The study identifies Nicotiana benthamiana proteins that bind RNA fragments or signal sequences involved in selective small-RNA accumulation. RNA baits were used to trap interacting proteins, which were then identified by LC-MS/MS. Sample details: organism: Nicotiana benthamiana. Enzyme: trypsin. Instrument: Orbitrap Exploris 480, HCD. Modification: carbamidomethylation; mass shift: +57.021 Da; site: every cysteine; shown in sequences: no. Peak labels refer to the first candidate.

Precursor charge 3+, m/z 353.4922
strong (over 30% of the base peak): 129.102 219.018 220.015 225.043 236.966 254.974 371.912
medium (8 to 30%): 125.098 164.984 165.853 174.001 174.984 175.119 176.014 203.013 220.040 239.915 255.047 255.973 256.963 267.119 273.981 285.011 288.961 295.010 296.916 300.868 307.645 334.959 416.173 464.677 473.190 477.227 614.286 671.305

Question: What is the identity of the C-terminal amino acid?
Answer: Arginine, R.

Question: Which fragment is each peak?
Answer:
mz,ion
175.119,y1
477.227,y4
614.286,y5
307.645,y5++
671.305,y6
416.173,y7++
473.190,y8++
464.677,y8-NH3++

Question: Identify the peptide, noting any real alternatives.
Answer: INCGHACAR
Estimated probability: 99%

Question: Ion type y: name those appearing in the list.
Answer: y1, y4, y5, y6, y7 and y8.

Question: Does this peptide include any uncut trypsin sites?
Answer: It has none.

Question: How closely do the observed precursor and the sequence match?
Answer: Calc. m/z 353.4921, error +0.2 ppm.

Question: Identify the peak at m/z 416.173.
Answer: m/z: 416.173 | Ion: y7++ | Description: the last 7 residues (CGHACAR), charge 2+